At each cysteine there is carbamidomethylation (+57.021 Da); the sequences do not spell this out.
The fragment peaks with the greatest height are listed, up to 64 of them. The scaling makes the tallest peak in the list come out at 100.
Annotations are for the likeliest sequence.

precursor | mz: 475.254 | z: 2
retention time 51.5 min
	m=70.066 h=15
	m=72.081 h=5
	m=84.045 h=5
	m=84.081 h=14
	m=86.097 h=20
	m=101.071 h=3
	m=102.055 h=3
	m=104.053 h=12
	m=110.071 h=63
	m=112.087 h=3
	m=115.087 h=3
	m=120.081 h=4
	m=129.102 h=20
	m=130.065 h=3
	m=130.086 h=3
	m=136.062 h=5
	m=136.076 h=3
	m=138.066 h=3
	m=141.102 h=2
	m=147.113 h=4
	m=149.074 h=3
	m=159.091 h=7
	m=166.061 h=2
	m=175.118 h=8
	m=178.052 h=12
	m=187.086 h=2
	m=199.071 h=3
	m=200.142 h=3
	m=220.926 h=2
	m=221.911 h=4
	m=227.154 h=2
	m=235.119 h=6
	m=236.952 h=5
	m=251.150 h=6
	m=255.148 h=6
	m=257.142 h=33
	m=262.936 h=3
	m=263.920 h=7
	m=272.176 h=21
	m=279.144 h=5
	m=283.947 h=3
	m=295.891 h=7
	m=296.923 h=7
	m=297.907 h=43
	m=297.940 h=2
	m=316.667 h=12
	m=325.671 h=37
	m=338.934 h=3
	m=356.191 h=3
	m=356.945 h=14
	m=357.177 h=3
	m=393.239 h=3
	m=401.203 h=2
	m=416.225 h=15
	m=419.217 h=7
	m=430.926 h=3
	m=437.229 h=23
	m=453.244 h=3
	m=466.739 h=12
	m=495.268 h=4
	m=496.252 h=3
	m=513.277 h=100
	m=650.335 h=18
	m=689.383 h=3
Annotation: 175.118: y_1, 416.225: y_4, 513.277: y_5, 257.142: y_5++, 650.335: y_6, 325.671: y_6++, 437.229: b_3, 495.268: y_5-H2O, 496.252: y_5-NH3, 316.667: y_6-H2O++, 419.217: b_3-H2O, 272.176: a_2, 466.739: p-NH3++, 235.119: internal HP, 251.150: internal IH, 70.066: P immonium, 86.097: L/I immonium, 110.071: H immonium, 112.087: R-NH3 immonium, 159.091: W immonium
ID: WIHPPSGR
Chance of being right: 0.98
Modified residues: none; Intensity explained: 62%; Cleavages seen: 4 of 7; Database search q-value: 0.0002; Source protein: Adenylate kinase 4, mitochondrial (AK4, P27144); Taxon: Homo sapiens; Measured neutral mass: 948.493 Da

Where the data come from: Species in the dataset: Homo sapiens and Mus musculus. Proteins were digested with trypsin. The mass spectrometer used for acquisition was Q Exactive.